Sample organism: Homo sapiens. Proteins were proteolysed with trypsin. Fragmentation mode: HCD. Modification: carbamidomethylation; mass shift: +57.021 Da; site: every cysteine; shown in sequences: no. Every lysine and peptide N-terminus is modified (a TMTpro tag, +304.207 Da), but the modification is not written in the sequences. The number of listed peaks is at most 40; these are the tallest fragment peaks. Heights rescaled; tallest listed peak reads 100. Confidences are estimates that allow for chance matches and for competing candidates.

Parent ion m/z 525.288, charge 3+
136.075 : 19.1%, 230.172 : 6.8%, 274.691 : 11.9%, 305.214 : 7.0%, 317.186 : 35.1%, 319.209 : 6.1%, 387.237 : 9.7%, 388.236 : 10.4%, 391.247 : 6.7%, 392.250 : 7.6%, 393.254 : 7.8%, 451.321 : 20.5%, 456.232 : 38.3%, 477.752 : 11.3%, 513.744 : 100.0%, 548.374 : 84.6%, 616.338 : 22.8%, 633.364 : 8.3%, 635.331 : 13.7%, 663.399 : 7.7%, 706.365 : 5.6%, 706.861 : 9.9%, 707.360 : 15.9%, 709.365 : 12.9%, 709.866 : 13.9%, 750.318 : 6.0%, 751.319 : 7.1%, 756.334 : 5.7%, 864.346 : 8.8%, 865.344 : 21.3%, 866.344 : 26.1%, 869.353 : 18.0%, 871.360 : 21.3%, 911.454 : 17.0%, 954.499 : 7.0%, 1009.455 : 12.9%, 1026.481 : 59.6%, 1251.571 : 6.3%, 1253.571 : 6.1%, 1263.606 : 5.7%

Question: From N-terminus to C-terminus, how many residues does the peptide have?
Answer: A total of 8 residues.

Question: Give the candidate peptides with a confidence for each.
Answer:
1. RGDYDDPK [0.98]

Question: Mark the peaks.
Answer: [(513.744, "b6(2+)"), (548.374, "y2"), (1026.481, "b6"), (456.232, "b5(2+)"), (317.186, "b3(2+)"), (616.338, "b3-NH3"), (451.321, "y1"), (136.075, "immonium Y"), (911.454, "b5"), (1009.455, "b6-NH3"), (274.691, "y2(2+)"), (633.364, "b3"), (663.399, "y3"), (305.214, "whole tag")]

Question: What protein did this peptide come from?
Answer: General transcription factor 3C polypeptide 1 (GTF3C1, Q12789), residues 1354 to 1361.

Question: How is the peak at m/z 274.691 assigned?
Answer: Ion y2(2+) is the peak at m/z 274.691: the last 2 residues (PK), charge 2+.

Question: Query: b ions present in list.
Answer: b3, b5 and b6.